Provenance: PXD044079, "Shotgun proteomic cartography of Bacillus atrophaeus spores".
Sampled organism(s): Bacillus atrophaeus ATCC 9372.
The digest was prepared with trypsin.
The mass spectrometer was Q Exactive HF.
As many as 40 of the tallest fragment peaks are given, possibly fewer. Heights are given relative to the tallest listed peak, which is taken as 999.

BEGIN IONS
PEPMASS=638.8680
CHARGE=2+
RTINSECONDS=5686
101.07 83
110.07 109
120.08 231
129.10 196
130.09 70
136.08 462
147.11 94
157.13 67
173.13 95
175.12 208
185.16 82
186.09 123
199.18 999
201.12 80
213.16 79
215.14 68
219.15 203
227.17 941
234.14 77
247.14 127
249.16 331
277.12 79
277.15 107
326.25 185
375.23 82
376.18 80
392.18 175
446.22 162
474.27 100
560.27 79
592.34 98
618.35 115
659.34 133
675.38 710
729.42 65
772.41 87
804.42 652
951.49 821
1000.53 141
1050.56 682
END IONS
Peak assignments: 175.12 = y1+ +R | 375.23 = y3+ +IS | 618.35 = y6+ +SGV | 675.38 = y7+ +G | 804.42 = y8+ +E | 951.49 = y9+ +F | 1050.56 = y10+ +V | 227.17 = b2+ +LI | 326.25 = b3+ +V | 199.18 = a2+ | 173.13 = IS-CO internal | 185.16 = IV-CO internal | 201.12 = IS internal | 213.16 = IV internal | 219.15 = VF-CO internal | 247.14 = VF internal | 277.12 = FE internal | 376.18 = VFE internal | 120.08 = imm F
Top hit: LIVFEGSGVISR (very strong, 99%)
Chemical formula: C58H97N15O17
Calculated mass: 1275.7187 Da
Precursor mass error: +2.2 ppm
Matched intensity: 70%
Backbone bonds with an ion: 7 of 11
Species: Bacillus atrophaeus
Observed mass: 1275.721 Da